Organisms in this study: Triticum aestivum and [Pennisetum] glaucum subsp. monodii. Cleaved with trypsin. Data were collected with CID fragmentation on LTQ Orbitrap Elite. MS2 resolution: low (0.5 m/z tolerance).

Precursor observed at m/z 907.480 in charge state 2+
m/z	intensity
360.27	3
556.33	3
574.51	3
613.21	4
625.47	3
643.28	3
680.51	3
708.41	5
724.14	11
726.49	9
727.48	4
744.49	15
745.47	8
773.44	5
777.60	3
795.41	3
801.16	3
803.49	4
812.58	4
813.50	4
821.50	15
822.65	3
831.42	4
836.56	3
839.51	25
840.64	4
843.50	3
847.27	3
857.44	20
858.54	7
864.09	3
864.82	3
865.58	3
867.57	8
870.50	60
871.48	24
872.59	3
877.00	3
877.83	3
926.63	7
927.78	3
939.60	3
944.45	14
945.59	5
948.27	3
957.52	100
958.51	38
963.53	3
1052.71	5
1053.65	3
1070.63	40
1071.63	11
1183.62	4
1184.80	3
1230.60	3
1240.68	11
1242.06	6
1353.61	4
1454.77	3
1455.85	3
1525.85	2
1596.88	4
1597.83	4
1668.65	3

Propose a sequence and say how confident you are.
TTEELGLLSPDQGIAAAK
Certainty: near certain, 99%
Alternatives: none in contention

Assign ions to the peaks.
y4 = 360.27, y8 = 773.44, y9 +P = 870.50, y10 +S = 957.52, y11 +L = 1070.63, y12 +L = 1183.62, y13 +G = 1240.68, b7 = 744.49, b8 +L = 857.44, b9 +S = 944.45, b14 = 1454.77, b15 +A = 1525.85, b16 +A = 1596.88, y10-H2O = 939.60, y11-H2O = 1052.71, b5-H2O = 556.33, b6-H2O = 613.21, b7-H2O = 726.49, b8-H2O = 839.51, b9-H2O = 926.63, b7-H2O isotope = 727.48, b7 isotope = 745.47, b8-H2O isotope = 840.64, b8 isotope = 858.54, y9 isotope = 871.48, b9-H2O isotope = 927.78, b9 isotope = 945.59, y10 isotope = 958.51, y11 isotope = 1071.63, b14 isotope = 1455.85, b16 isotope = 1597.83

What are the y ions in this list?
y4, y8, y9, y10, y11, y12 and y13.

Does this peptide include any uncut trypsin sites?
No missed cleavages.

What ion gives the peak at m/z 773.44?
m/z 773.44 corresponds to y8, i.e. the last 8 residues (DQGIAAAK), charge 1+.

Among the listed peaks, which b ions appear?
b7, b8, b9, b14, b15 and b16.